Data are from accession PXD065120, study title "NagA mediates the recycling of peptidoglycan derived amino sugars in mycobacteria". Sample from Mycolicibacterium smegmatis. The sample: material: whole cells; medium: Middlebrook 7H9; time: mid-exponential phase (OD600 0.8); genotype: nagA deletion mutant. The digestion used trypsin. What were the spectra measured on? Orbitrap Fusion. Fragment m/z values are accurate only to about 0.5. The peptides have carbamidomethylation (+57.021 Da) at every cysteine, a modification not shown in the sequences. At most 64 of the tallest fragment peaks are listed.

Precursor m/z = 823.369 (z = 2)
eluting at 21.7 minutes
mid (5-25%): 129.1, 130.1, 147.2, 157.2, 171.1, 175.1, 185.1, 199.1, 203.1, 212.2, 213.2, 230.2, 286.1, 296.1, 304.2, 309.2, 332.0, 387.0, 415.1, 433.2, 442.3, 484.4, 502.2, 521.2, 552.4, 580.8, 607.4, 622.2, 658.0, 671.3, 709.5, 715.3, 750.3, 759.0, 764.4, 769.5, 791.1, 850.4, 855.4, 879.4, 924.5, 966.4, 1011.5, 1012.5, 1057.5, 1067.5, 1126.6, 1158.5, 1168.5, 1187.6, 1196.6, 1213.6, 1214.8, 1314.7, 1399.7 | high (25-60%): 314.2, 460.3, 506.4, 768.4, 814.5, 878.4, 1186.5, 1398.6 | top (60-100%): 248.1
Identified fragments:
- y1-H2O, 129.1
- b1, 130.1
- y1, 147.2
- b2-H2O, 199.1
- y2-H2O, 230.2
- y2, 248.1
- a3, 304.2
- b3-H2O, 314.2
- b3, 332.0
- b4-H2O, 415.1
- b4, 433.2
- y4-H2O, 442.3
- y4, 460.3
- b5-H2O, 502.2
- y9++, 506.4
- y11++ or a6, 607.4
- y12++, 658.0
- y6, 671.3
- y13++, 715.3
- y14++, 759.0
- y7, 768.4
- y7 isotope, 769.5
- prec-H2O++, 814.5
- a8, 850.4
- b8, 878.4
- b8 isotope, 879.4
- y8, 924.5
- y9, 1011.5
- y9 isotope, 1012.5
- y10, 1126.6
- a11, 1158.5
- b11-H2O, 1168.5
- b11, 1186.5
- b11 isotope, 1187.6
- y11-NH3, 1196.6
- y11, 1213.6
- y11 isotope, 1214.8
- y12, 1314.7
- b13, 1398.6
- b13 isotope, 1399.7
Sequence: (ac)-SSDTSDSRPPNPDTK [99%]
Calculated monoisotopic mass: 1644.7227 Da
Bonds covered: 12 of 14
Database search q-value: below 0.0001
Protein match: Catalase-peroxidase 2 (katG2, A0QXX7)
Residues: 2-16
Organism: Mycolicibacterium smegmatis
Measured neutral mass: 1644.723 Da
Residues the ladder does not order: P10-N11, P12-D13